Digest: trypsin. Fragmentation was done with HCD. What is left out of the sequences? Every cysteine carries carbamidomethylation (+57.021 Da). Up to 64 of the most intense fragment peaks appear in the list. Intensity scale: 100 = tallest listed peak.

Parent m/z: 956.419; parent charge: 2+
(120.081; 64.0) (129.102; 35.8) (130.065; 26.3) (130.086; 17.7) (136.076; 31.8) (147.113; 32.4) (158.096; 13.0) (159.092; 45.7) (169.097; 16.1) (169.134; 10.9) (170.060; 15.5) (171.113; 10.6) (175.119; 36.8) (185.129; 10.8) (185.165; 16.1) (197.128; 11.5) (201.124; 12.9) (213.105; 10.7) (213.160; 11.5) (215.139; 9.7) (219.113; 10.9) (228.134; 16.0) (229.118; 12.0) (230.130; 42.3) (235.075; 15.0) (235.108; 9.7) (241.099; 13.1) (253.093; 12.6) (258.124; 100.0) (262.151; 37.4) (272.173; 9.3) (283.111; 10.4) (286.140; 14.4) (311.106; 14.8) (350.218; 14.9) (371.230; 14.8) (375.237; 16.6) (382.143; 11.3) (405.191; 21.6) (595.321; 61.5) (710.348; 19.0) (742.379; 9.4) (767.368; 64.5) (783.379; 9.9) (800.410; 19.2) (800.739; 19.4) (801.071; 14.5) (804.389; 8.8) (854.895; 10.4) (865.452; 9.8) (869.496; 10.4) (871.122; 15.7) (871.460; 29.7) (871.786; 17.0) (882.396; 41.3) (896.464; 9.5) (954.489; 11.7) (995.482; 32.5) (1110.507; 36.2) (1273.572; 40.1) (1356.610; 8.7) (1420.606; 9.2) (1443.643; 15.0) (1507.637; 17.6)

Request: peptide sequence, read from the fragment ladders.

A neutral mass of 1910.823 Da follows from the precursor at m/z 956.419 with charge 2+.

Starting from water plus a proton (19.018), the y series reads from the C-terminus:
y1 175.119: +156.101 = R
y2 262.151: +87.032 = S
y3 375.237: +113.086 = L/I
y5 595.321: +220.084 = tentatively G + Y, order unknown
y6 710.348: +115.027 = possibly D
y7 767.368: +57.020 = G
y8 882.396: +115.028 = D
y9 995.482: +113.086 = L/I
y10 1110.507: +115.025 = D
y11 1273.572: +163.065 = Y
y12 1420.606: +147.034 = M(+15.99)
y13 1507.637: +87.031 = S
Taking the last y ion from MH+ leaves 404.19 = a stretch of undetermined residues

b series, read from the N-terminus, starting from a proton (1.007):
b2 258.124: +257.117 = tentatively A + W, or E + Q, order unknown
b3 405.191: +147.067 = F

Putting the steps together: [gap 257.117]FSM(+15.99)YDLDG[gap 115.027][gap 220.084]LSR. This is not a full sequence. Each L may be isoleucine.

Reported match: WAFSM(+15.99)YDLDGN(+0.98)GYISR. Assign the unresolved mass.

WA accounts for the 257.117 gap (calc. 257.116).
N(+0.98) accounts for the 115.027 gap (calc. 115.027).
GY accounts for the 220.084 gap (calc. 220.085).
Total: 1910.815 Da calculated, 1910.823 Da from the precursor.

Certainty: 0.99
Labelled peaks:
| m/z | ion |
|---|---|
| 258.124 | b2 |
| 767.368 | y7 |
| 120.081 | F immonium |
| 595.321 | y5 |
| 159.092 | W immonium |
| 230.130 | a2 |
| 882.396 | y8 |
| 1273.572 | y11 |
| 262.151 | y2 |
| 175.119 | y1 |
| 1110.507 | y10 |
| 995.482 | y9 |
| 136.076 | Y immonium |
| 405.191 | b3 |
| 710.348 | y6 |
| 1507.637 | y13 |
| 375.237 | y3 |
| 235.075 | internal SM(+15.99) |
| 1443.643 | y13-CH4SO |
| 311.106 | internal M(+15.99)Y |
| 286.140 | internal LDG |
| 201.124 | internal IS |
| 229.118 | internal DL |
| 382.143 | internal FSM(+15.99) |
| 219.113 | internal AF |
| 283.111 | internal M(+15.99)Y-CO |
| 235.108 | internal FS |
| 1420.606 | y12 |
| 1356.610 | y12-CH4SO |